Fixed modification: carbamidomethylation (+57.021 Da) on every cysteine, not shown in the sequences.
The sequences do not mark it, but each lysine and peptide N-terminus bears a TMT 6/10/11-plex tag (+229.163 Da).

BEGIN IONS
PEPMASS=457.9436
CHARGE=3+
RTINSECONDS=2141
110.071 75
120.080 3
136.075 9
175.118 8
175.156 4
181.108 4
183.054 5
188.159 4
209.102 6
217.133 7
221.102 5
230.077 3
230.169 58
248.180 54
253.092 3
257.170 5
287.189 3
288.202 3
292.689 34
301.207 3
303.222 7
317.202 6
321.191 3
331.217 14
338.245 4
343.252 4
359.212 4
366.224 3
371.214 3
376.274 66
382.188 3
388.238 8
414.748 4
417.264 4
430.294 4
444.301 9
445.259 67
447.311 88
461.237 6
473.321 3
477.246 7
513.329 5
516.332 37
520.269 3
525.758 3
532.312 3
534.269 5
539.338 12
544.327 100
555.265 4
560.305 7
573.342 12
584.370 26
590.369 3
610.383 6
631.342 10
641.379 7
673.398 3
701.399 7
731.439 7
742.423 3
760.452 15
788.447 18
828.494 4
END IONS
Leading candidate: SAGVPFHAK (confidence 99%)
Formula: C58[13C]8H104N14[15N]2O15 | Calculated mass: 1370.8076 Da | Precursor error: +1.0 ppm | Intensity explained: 71% | Cleavages seen: 8 of 8 | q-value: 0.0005 | Residues whose order the peaks leave open: none
Fragment annotation: Imm-H = 110.071 | Imm-F = 120.080 | HA-CO internal = 181.108 | HA internal = 209.102 | whole tag = 230.169 | y3^2 = 292.689 | b1 = 317.202 | y4^2 = 366.224 | y1 = 376.274 | PFH internal = 382.188 | b2 = 388.238 | y5^2 = 414.748 | a3 = 417.264 | b3 = 445.259 | y2 = 447.311 | a4 = 516.332 | b4 = 544.327 | y3 = 584.370 | b5 = 641.379 | y4 = 731.439 | a6 = 760.452 | b6 = 788.447 | y5 = 828.494

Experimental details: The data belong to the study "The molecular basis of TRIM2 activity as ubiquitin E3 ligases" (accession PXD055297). Species listed for the study: Homo sapiens and Mus musculus. Sample conditions: method: TMT isobaric labelling, high pH reversed-phase fractionation, nanoLC-MS/MS DDA; fraction: fraction 3. Digested with trypsin. Method used for fragmentation: HCD.